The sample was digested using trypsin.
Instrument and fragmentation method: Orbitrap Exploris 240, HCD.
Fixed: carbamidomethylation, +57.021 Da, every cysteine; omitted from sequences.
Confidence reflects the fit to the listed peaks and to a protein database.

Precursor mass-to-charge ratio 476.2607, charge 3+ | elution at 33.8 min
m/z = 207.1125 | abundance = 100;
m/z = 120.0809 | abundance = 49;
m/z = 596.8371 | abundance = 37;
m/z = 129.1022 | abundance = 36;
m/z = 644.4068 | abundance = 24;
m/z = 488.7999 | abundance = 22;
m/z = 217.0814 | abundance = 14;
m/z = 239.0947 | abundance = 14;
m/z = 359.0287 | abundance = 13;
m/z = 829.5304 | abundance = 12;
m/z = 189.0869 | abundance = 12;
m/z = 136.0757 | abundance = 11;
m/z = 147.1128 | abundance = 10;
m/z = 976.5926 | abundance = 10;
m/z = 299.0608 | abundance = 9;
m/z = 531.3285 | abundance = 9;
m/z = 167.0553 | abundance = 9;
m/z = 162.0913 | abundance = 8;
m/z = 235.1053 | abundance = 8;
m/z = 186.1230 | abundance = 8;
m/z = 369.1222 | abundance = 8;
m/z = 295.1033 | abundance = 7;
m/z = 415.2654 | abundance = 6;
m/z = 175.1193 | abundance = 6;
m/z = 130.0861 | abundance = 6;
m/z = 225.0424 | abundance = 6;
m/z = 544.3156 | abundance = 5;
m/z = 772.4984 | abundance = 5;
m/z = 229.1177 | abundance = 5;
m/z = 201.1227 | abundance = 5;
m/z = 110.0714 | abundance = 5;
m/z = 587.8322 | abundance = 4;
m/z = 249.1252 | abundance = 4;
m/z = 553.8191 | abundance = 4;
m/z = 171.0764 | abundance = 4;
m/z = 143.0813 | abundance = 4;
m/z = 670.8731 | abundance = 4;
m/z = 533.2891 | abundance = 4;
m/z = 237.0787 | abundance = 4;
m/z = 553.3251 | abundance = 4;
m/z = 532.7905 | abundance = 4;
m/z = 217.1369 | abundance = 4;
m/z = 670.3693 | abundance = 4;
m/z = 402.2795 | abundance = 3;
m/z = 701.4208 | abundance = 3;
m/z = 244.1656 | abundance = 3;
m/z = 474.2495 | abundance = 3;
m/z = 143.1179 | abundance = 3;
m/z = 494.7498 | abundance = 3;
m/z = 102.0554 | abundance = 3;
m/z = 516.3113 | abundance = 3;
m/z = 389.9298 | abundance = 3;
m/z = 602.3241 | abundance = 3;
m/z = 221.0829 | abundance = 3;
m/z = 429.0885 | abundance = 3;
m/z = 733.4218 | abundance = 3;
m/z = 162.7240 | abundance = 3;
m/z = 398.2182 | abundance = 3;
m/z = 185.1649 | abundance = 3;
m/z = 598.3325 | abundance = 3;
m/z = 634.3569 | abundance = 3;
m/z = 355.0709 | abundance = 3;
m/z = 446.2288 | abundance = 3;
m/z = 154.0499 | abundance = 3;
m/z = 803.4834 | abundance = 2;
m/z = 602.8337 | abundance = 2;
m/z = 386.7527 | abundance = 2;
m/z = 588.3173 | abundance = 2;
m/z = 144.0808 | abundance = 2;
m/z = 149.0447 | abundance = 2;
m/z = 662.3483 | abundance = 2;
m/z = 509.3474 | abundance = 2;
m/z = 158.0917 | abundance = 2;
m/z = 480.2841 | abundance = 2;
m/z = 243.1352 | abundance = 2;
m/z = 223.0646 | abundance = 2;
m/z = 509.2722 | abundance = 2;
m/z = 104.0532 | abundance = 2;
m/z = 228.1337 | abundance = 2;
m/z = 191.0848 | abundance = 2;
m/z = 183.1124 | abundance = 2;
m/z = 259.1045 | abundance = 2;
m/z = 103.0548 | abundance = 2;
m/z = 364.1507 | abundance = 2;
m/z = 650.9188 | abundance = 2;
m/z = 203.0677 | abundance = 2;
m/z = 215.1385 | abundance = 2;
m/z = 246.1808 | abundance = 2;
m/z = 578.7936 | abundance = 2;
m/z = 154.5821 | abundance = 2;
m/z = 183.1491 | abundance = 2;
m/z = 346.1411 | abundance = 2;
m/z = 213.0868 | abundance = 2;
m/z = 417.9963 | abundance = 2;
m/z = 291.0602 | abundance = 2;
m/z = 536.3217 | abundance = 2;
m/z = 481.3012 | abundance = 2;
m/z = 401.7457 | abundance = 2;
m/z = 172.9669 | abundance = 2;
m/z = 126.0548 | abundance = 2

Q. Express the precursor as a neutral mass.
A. Using (m/z − 1.00728) × 3, the mass is 1425.760 Da.

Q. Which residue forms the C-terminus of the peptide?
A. Lysine (K).

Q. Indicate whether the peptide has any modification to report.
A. No, there is none to report.

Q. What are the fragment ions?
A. 147.1128 [y1]; 246.1808 [y2]; 402.2795 [y3]; 531.3285 [y4]; 644.4068 [y5]; 772.4984 [y6]; 386.7527 [y6 2+]; 829.5304 [y7]; 415.2654 [y7 2+]; 976.5926 [y8]; 488.7999 [y8 2+]; 553.3251 [y9 2+]; 596.8371 [y10 2+]; 670.3693 [y11 2+]; 235.1053 [b2]; 129.1022 [y1-H2O]; 130.0861 [y1-NH3]; 480.2841 [y8-NH3 2+]; 544.3156 [y9-H2O 2+]; 587.8322 [y10-H2O 2+]; 588.3173 [y10-NH3 2+]; 207.1125 [a2]; 186.1230 [int(GK)]; 189.0869 [int(SE-CO)]; 215.1385 [int(LE-CO)]; 217.0814 [int(SE)]; 243.1352 [int(LE)]; 346.1411 [int(FSE-H2O)]; 364.1507 [int(FSE)]; 102.0554 [immonium E]; 120.0809 [immonium F]; 670.8731 [y11 2+ M+1]

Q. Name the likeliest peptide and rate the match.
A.
1. SFSEFGKLERVK (near certain, 99%)